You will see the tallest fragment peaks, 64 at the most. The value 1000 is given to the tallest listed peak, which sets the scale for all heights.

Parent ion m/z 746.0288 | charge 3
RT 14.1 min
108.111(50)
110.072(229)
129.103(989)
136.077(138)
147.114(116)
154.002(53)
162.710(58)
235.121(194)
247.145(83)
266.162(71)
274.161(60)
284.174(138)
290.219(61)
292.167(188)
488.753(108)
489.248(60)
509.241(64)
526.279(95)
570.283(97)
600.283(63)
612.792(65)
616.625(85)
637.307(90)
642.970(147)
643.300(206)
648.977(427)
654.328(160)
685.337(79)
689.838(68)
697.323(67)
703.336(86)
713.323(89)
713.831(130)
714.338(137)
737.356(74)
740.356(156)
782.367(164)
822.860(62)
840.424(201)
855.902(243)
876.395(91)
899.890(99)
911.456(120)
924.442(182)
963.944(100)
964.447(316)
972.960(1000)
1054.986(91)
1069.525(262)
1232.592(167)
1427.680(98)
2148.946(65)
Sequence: KYPHFHGHYGTAWQNQHK
P(correct): 0.99
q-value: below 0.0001; Protein match: Hydroxylamine reductase (hcp, A0A4P6I3Q1); Order not shown by the fragments: N15-Q16
Fragment ions: y1+ 147.114; y2+ 284.174; y5+ 654.328; y6+ 840.424; y7+ 911.456; y9+ 1069.525; y10+ 1232.592; y11++ 685.337; y12++ 713.831; y13++ 782.367; y15++ 924.442; y15+++ 616.625; y16++ 972.960; y16+++ 648.977; y17+++ 703.336; b2+ 292.167; b4+ 526.279; b10++ 612.792; b14++ 855.902; y1-H2O+ 129.103; y2-H2O+ 266.162; y5-NH3+ 637.307; y16-H2O++ 963.944; y16-NH3++ 964.447; b2-H2O+ 274.161; b12-H2O++ 689.838; parent-NH3+++ 740.356; internal PH 235.121; imm H 110.072; imm Y 136.077; y12++ 13C 714.338

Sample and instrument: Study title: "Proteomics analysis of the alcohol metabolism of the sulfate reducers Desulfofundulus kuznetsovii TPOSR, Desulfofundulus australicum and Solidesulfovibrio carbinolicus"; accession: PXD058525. Experimental condition: material: cells; genotype: wild type; treatment: electron donor: methanol; dose: 20 mM; medium: sulfate basal medium with cobalt and vitamin B12; time: mid-exponential phase. The protein sample was treated with trypsin for digestion. Instrument used: Orbitrap Exploris 480. Fragmentation used: HCD.